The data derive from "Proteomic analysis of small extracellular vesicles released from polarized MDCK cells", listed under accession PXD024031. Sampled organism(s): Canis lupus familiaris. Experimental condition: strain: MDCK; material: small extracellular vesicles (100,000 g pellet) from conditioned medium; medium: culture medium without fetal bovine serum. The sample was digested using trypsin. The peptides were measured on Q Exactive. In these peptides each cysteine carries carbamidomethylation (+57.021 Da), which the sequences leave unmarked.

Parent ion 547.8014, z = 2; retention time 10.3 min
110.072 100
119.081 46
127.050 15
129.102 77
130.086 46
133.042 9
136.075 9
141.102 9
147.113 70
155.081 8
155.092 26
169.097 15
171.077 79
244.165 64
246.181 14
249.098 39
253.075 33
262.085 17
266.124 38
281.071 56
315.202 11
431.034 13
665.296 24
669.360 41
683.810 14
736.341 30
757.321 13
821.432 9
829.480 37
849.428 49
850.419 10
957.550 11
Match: HQVENGALVK 99%
Elemental formula: C47H79N15O15
Monoisotopic mass: 1093.5880 Da
Error: +0.2 ppm
Intensity explained: 59%
Bond coverage: 7 of 9
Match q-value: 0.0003
Measured neutral mass: 1093.588 Da
Interpreted peaks: 110.072 is imm(H) | 129.102 is y1-H2O | 147.113 is y1 | 244.165 is y5^2 | 849.428 is b8 | 130.086 is y1-NH3 | 249.098 is b2-NH3 | 266.124 is b2 | 829.480 is y8 | 736.341 is b7 | 665.296 is b6 | 246.181 is y2 | 957.550 is y9 | 821.432 is a8